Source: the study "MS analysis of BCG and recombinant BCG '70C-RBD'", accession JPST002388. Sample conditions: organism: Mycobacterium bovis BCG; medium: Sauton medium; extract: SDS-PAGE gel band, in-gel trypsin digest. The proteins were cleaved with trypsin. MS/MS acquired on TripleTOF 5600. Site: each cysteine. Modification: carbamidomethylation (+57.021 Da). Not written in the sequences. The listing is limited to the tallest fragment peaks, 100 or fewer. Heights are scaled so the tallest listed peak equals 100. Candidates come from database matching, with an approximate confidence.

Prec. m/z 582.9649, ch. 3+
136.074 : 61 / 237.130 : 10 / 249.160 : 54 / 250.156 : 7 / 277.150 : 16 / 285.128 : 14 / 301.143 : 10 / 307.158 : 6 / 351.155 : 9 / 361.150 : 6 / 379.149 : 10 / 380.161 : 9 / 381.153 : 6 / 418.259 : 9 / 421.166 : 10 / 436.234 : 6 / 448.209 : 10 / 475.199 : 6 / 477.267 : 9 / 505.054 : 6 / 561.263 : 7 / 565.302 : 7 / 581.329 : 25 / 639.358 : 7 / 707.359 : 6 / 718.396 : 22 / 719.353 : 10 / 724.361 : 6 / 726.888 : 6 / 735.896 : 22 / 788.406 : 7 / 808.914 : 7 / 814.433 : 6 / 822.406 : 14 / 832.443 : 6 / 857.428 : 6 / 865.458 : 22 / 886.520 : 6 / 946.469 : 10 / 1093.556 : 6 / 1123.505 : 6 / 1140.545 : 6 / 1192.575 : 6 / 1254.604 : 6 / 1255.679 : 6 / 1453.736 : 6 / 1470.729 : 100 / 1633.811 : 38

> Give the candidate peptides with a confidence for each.
  LYGGTYNLFHYSLAK | 99%

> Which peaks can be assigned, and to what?
418.259: y4+; 581.329: y5+; 718.396: y6+; 865.458: y7+; 707.359: y12++; 1470.729: y13+; 1633.811: y14+; 277.150: b2+; 1453.736: y13-NH3+; 249.160: a2+; 136.074: Imm-Y